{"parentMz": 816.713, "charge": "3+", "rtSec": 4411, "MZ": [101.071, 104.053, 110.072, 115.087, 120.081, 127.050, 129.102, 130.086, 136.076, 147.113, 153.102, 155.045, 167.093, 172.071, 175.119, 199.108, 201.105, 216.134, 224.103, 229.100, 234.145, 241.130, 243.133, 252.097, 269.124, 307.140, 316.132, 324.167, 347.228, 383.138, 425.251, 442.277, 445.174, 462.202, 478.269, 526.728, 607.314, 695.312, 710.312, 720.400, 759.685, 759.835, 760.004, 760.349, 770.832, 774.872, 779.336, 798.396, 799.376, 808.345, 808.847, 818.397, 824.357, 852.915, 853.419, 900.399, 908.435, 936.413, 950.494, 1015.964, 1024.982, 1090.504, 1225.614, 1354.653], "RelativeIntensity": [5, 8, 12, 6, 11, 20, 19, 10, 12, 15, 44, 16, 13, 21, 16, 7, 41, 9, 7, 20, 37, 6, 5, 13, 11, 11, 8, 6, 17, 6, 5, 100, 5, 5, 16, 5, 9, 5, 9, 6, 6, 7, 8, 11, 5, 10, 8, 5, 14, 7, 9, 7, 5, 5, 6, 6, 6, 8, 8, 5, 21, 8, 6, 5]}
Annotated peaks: y1 147.113 | y2 234.145 | y3 347.228 | y4 478.269 | y5 607.314 | y6 720.400 | y8 950.494 | y10 1225.614 | y11 1354.653 | y12^2+ 774.872 | y14^2+ 852.915 | y17^2+ 1024.982 | y18^2+ 1090.504 | y19^3+ 759.685 | b2 172.071 | b3 269.124 | y1-H2O 129.102 | y1-NH3 130.086 | y2-H2O 216.134 | y15-NH3^2+ 908.435 | b2-NH3 155.045 | b3-NH3 252.097 | b4-NH3 383.138 | a3 241.130 | internal-PMS 316.132 | internal-PMSE 445.174 | imm(Q) 101.071 | imm(M) 104.053 | imm(H) 110.072 | imm(F) 120.081 | y14^2+ M+1 853.419
First choice: GNPMSEQGVH(+57.02)EFQTEIEMLSK
Confidence: 90%
PTMs: carbamidomethylation on H10
Elemental formula: C103H162N28O37S2
Theoretical neutral mass: 2447.1097 Da
Neutral mass: 2447.117 Da

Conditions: In terms of species, the sample is from Arabidopsis thaliana. The sample: material: immunoprecipitated protein; extract: immunoprecipitation, tryptic digest. Enzyme used for proteolysis: trypsin. These are HCD spectra acquired on Q Exactive HF.